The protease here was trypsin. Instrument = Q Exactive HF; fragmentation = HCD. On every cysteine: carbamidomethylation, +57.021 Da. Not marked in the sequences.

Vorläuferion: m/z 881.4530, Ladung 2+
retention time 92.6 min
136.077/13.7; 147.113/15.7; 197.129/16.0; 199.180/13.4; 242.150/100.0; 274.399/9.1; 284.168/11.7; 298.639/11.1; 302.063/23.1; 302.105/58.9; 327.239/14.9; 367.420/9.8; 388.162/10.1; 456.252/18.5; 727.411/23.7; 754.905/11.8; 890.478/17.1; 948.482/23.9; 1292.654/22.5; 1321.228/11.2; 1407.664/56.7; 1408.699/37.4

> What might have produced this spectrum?
GALIDSDSLYSALTAHK
Estimated probability: 99%
Lower-ranked matches: -

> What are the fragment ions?
y1: 147.113
y2: 284.168
y4: 456.252
y7: 727.411
y8: 890.478
y12: 1292.654
y13: 1407.664
b3: 242.150
imm. Y: 136.077

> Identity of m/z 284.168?
The signal at m/z 284.168 is annotated y2: the last 2 residues (HK), charge 1+.

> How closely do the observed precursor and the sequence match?
That is an error of -1.7 ppm, since the calculated m/z is 881.4545.

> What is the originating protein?
Lactate dehydrogenase (BSQ49_09040, A0A3S6QVK1, Liquorilactobacillus hordei), residues 222 to 238.